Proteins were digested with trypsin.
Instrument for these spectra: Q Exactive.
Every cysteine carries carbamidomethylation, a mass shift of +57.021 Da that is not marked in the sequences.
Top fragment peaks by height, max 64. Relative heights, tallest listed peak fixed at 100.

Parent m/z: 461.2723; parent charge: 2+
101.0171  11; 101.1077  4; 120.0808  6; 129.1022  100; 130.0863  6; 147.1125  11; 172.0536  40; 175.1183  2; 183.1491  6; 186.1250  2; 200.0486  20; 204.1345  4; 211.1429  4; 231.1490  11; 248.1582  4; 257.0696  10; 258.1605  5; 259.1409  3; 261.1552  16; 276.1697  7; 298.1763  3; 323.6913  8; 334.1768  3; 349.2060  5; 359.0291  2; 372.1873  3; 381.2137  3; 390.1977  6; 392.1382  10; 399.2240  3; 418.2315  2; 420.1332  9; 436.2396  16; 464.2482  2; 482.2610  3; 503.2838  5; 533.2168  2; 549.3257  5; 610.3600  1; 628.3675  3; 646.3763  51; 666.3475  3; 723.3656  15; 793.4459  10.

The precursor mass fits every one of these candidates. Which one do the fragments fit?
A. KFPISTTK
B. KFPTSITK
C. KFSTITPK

A, sequence KFPISTTK. Tally of matched b and y ions: 9 for A, 7 for B and 6 for C.

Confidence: confident, 99%
Peaks accounted for: y1-H2O 129.10 | y6 646.38 | y4 436.24 | y1 147.11 | y7 793.45 | y6++ 323.69 | b2 276.17 | y1-NH3 130.09 | imm(F) 120.08 | b2-H2O 258.16 | y3 349.21 | y5 549.33 | y2 248.16 | a1 101.11 | b2-NH3 259.14 | int PIST 399.22 | int PIS 298.18 | y6-H2O 628.37 | y4-H2O 418.23